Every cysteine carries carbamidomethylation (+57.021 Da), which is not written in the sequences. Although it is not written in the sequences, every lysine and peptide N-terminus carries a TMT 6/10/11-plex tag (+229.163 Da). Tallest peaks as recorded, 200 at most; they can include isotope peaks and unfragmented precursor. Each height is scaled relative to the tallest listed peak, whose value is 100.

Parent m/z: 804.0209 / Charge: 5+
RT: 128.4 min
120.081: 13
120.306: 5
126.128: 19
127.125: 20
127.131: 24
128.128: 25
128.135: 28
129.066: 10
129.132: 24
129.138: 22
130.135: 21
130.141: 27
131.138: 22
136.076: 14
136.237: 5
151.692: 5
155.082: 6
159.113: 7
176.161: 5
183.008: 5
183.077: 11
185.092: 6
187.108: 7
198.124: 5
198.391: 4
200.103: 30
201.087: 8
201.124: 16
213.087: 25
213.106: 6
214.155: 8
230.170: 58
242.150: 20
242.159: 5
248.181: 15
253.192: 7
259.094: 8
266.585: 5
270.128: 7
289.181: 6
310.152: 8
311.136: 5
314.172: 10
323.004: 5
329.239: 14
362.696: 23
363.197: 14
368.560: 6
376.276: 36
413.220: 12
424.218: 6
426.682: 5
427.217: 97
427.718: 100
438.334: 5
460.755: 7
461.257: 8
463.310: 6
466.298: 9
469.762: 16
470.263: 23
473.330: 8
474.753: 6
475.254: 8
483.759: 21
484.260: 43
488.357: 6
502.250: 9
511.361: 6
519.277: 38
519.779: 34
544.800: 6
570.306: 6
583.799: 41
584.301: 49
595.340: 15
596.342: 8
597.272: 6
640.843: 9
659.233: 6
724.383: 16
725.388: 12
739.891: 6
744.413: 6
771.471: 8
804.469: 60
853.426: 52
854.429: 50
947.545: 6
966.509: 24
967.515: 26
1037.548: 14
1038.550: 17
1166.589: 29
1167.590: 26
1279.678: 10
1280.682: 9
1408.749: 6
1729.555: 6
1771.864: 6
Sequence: VHEEEIAELQAQIQYAQISVEMDVSSKPDLSA 0.90
Elemental formula: C169[13C]8H285N41[15N]2O60S
Error: +4.5 ppm
Bond coverage: 11 of 31
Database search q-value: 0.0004
From protein: Neurofilament light polypeptide (Nefl, P08551)
Location: 226-257
Protein's organism: Mus musculus
Precursor neutral mass: 4015.068 Da
Peptide ends: one end was not made by the enzyme
Order taken from the database: Q10-A11, Q12-K27, P28-A32
Identified fragments: reporter (126.128), reporter (127.125), reporter (127.131), reporter (128.128), reporter (128.135), reporter (129.132), reporter (129.138), reporter (130.135), reporter (130.141), reporter (131.138), immonium Y (136.076), whole tag (230.170), EIA internal (314.172), b1 (329.239), b4++ (362.696), b4++ isotope (363.197), b5++ (427.217), b5++ isotope (427.718), b2 (466.298), b6-H2O++ (474.753), b6++ (483.759), y5 (502.250), b7++ (519.277), b7++ isotope (519.779), b8++ (583.799), b8++ isotope (584.301), b3 (595.340), b3 isotope (596.342), b4 (724.383), b4 isotope (725.388), b11++ (739.891), b5 (853.426), b5 isotope (854.429), b6 (966.509), b6 isotope (967.515), b7 (1037.548), b7 isotope (1038.550), b8 (1166.589), b8 isotope (1167.590), b9 (1279.678), b9 isotope (1280.682)

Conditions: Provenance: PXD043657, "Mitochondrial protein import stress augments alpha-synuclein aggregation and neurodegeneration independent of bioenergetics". The origin of the sample is Mus musculus. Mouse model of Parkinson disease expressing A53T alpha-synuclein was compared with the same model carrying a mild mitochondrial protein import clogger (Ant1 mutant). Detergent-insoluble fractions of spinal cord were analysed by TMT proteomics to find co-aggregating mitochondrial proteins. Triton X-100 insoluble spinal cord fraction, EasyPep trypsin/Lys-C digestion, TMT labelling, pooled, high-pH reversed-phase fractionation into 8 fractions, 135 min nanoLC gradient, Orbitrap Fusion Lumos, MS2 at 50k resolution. Experimental condition: material: spinal cord, Triton X-100 insoluble fraction; extract: 0.5% Triton X-100 insoluble fraction. Digested with trypsin. Instrument used: Orbitrap Fusion Lumos.